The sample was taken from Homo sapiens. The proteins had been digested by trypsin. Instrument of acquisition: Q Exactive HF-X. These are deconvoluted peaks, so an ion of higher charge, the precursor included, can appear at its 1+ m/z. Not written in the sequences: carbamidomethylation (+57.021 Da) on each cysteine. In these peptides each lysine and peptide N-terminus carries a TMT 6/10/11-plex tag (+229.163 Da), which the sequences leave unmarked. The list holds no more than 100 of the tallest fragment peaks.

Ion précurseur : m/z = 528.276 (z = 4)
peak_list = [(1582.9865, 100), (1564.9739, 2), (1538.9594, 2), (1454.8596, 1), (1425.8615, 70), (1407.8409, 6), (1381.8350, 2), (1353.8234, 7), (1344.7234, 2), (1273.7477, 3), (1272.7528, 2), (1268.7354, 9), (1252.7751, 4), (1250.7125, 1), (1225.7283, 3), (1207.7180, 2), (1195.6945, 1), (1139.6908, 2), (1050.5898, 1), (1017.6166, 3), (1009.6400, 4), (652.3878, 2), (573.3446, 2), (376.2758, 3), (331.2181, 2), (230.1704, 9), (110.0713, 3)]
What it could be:
1. AIMKDPDDHTVCHL - tentative
Measured neutral mass: 2109.075 Da
Identified fragments:
intact tag: 230.1704
imm. H: 110.0713
b(5): 1017.6166
b(8): 1344.7234